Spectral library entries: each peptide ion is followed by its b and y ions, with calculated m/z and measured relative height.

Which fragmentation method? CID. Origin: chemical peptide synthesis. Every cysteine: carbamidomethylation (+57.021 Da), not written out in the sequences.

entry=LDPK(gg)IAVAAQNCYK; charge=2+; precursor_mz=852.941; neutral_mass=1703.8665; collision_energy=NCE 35
470.207 ... 3% <y3>
568.309 ... 6% <b4>
584.250 ... 7% <y4>
681.393 ... 11% <b5>
712.308 ... 5% <y5>
738.885 ... 100% <y12(2+)>
752.430 ... 4% <b6>
779.888 ... 3% <b13(2+)>
783.345 ... 12% <y6>
796.398 ... 13% <y13(2+)>
922.536 ... 6% <b8>
953.451 ... 9% <y8>
993.573 ... 4% <b9>
1024.488 ... 21% <y9>
1121.631 ... 4% <b10>
1137.572 ... 8% <y10>
1235.674 ... 1% <b11>

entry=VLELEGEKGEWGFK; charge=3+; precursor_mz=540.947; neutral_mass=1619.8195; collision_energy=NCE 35
213.160 ... 8% <b2>
342.202 ... 2% <b3>
519.256 ... 2% <y9(2+)>
584.329 ... 3% <b5>
640.320 ... 6% <y11(2+)>
641.350 ... 6% <b6>
704.841 ... 100% <y12(2+)>
761.383 ... 18% <y13(2+)>

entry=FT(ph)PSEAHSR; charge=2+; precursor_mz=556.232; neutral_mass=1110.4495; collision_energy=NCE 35
175.119 ... 2% <y1>
262.151 ... 5% <y2>
329.090 ... 36% <b2>
392.191 ... 100% <y7(2+)>
399.210 ... 6% <y3>
425.660 ... 6% <b7(2+)>
426.142 ... 2% <b3>
469.176 ... 2% <b8(2+)>
470.247 ... 15% <y4>
482.698 ... 7% <y8(2+)>
513.174 ... 2% <b4>
599.290 ... 5% <y5>
642.217 ... 2% <b5>
686.322 ... 6% <y6>
783.374 ... 94% <y7>
850.313 ... 3% <b7>
937.345 ... 1% <b8>
964.388 ... 3% <y8>